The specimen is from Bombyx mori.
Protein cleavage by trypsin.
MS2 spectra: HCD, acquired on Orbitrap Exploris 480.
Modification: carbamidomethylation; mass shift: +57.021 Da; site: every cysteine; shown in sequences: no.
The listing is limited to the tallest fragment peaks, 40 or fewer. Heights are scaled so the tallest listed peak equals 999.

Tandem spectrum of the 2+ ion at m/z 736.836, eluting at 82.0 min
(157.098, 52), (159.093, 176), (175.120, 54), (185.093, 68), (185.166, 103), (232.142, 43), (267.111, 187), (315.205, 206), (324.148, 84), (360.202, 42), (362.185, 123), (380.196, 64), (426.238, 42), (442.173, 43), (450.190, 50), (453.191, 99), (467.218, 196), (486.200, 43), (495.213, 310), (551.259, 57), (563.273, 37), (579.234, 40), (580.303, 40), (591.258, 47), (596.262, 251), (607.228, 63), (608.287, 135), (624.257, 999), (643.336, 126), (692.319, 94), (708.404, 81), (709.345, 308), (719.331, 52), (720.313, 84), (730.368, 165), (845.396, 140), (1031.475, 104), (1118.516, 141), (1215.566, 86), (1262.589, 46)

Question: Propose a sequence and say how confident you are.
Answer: AGEPSWDSPWGAGR, very strong

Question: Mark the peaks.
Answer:
imm. W: 159.093
y1: 175.120
y2: 232.142
y4: 360.202
internal-PSWD: 486.200
y11++: 608.287
y6: 643.336
y13-H2O++: 692.319
y7: 730.368
y8: 845.396
y9: 1031.475
y10: 1118.516
y11: 1215.566

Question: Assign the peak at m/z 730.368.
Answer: The signal at m/z 730.368 corresponds to y7, namely the last 7 residues (SPWGAGR), charge 1+.

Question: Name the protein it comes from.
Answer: Cysteine--tRNA ligase, cytoplasmic (A0A8R1WHT1), residues 316 to 329 (other genes whose proteins hold it: 1).